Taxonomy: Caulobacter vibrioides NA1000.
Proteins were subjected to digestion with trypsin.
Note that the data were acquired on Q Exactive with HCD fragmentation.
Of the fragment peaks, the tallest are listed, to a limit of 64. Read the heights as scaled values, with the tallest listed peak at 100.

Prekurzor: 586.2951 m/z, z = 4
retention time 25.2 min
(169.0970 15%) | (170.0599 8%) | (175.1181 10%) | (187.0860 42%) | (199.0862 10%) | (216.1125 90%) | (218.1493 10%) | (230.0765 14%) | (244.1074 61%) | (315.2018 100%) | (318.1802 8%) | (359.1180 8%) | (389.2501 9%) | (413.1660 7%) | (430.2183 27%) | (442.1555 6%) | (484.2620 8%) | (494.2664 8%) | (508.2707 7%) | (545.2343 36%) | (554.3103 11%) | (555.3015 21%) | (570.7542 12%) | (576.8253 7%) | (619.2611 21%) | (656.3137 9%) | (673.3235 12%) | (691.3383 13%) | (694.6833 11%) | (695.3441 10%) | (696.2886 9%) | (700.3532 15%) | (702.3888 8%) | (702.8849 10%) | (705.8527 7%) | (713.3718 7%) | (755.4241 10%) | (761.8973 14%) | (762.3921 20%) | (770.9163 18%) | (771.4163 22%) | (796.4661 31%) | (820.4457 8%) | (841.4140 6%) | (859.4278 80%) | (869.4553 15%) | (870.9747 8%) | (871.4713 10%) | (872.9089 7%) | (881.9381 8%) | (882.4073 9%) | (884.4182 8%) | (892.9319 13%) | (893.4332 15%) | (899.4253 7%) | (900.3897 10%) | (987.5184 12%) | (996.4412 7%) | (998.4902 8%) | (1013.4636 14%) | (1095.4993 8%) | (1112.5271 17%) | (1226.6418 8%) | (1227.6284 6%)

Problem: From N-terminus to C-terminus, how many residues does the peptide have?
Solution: Length: 21 residues.

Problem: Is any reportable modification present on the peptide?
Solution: None.

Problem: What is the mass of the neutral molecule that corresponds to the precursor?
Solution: Neutral mass: 2341.151 Da; formula: (m/z − 1.00728) × 4.

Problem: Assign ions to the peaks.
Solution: 315.2018 (y_3); 216.1125 (a_2); 859.4278 (y_8); 244.1074 (b_2); 545.2343 (internal PANFD); 430.2183 (y_8++); 771.4163 (y_14++ iso1); 770.9163 (y_14++); 169.0970 (internal PA); 700.3532 (y_19+++); 230.0765 (internal ND); 691.3383 (y_6); 673.3235 (y_6-H2O); 987.5184 (y_9); 218.1493 (y_2); 702.8849 (y_13++ iso1); 871.4713 (y_16++ iso1); 870.9747 (y_16++); 494.2664 (y_9++); 318.1802 (internal GFL); 702.3888 (y_13++); 820.4457 (y_15++); 359.1180 (internal NDE); 841.4140 (y_8-H2O)

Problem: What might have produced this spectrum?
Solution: GWNDETVHGFLVKPANFDPAK
Chance of being right: 0.99

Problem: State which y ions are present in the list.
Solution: y2, y3, y6, y8, y9, y13, y14, y15, y16 and y19.